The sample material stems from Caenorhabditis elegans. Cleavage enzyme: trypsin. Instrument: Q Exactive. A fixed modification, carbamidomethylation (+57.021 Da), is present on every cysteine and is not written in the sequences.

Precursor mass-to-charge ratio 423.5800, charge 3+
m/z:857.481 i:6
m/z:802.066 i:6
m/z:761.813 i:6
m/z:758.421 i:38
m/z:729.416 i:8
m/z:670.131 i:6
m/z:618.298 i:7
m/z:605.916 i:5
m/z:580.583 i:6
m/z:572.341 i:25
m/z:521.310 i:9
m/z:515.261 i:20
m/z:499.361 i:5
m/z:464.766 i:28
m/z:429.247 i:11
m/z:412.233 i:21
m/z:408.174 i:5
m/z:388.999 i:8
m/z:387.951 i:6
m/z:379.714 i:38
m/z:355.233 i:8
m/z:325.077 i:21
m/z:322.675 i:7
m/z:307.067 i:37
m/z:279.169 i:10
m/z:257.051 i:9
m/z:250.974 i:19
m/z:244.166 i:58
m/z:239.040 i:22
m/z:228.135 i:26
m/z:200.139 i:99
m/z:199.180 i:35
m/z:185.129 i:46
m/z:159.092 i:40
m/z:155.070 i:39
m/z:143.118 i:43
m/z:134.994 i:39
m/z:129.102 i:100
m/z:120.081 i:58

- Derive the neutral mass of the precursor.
  Subtract 1.00728 from the m/z and multiply the result by 3: 1267.718 Da.

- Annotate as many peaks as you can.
  y(2)+ 244.166 | y(5)+ 572.341 | y(6)+ 758.421 | y(6)++ 379.714 | y(7)+ 857.481 | y(7)++ 429.247 | y(8)++ 464.766 | y(9)++ 521.310 | b(2)+ 228.135 | y(1)-H2O+ 129.102 | a(2)+ 200.139 | WAKE internal 515.261 | Imm-W 159.092

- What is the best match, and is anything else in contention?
  NLLAVWAKEPK
How sure: 0.90

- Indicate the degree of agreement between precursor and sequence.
  Referenced to the computed m/z of 423.5836, the error is -8.4 ppm.